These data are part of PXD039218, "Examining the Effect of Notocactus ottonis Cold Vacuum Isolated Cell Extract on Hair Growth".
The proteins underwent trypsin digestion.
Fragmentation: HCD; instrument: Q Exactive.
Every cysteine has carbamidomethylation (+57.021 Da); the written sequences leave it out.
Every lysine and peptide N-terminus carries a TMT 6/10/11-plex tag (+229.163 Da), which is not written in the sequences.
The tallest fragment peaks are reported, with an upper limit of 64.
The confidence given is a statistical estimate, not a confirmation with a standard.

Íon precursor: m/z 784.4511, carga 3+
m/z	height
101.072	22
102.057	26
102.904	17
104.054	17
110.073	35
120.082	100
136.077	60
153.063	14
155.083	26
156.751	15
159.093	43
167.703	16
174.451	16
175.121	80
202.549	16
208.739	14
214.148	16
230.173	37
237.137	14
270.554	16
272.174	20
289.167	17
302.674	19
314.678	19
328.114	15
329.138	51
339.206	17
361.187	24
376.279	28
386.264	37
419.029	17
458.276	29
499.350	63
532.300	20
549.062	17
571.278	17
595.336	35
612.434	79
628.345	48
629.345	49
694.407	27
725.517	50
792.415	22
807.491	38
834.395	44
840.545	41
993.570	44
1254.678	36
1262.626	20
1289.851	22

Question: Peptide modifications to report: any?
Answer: No, none.

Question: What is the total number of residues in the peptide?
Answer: Length: 19 residues.

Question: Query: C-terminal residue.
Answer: Arginine (R)

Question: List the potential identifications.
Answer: GVLLLDQEGGFWLVHSVPR (prob. 99%)

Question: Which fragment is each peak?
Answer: {"immonium F": 120.082, "y1": 175.121, "b4": 612.434, "b3": 499.350, "b5": 725.517, "y8": 993.570, "immonium W": 159.093, "b6": 840.545, "y7": 807.491, "b2": 386.264, "intact tag": 230.173, "y11": 1254.678, "y5": 595.336, "immonium H": 110.073, "y4": 458.276, "y6": 694.407, "immonium E": 102.057, "immonium Q": 101.072, "y2": 272.174, "y5-H2O++": 289.167, "int(VH)": 237.137}

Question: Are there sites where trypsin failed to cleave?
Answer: No site was missed.